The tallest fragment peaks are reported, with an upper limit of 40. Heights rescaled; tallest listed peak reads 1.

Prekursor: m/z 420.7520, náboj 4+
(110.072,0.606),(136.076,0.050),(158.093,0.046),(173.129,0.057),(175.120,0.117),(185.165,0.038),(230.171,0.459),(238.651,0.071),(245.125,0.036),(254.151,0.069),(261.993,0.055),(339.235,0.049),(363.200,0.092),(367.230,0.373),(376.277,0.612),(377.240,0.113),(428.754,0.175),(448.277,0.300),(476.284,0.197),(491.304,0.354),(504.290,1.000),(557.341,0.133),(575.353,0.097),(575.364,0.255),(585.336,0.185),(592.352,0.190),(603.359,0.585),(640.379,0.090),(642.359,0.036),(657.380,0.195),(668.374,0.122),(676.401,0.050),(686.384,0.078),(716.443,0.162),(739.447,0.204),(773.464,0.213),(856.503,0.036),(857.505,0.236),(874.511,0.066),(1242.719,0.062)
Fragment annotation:
m/z 376.28: y1 +K(tmt)
m/z 491.30: y2 +D
m/z 592.35: y3 +T
m/z 657.38: y10++
m/z 367.23: b1 +(tmt)-H
m/z 504.29: b2 +H
m/z 603.36: b3 +V
m/z 716.44: b4 +L
m/z 773.46: b5 +G
m/z 874.51: b6 +T
m/z 856.50: b6-H2O
m/z 428.75: b6-H2O++
m/z 339.24: a1
m/z 575.36: a3
m/z 110.07: immonium H
m/z 230.17: intact tag
Peptide call: (tmt)-HHVLGTITTDK(tmt) (0.99)
Theoretical neutral mass: 1678.9772 Da
Error: +1.0 ppm
Share of listed intensity explained: 68%
Bond coverage: 9 of 10
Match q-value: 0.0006
Observed mass: 1678.979 Da

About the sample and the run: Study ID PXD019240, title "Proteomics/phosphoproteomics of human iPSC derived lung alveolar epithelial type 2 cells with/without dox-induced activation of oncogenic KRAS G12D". The analysed material came from Homo sapiens. The sample: strain: iPSC line with NKX2-1 GFP and SFTPC tdTomato reporters; material: iPSC-derived alveolar epithelial type 2 cells; genotype: doxycycline-inducible KRAS G12D in AAVS1; extract: whole proteome; tmt mix: doxycycline vs vehicle. Proteins were proteolysed with trypsin. Instrument used: Q Exactive HF-X. Fragment peaks have been charge-reduced to 1+ wherever their charge could be determined.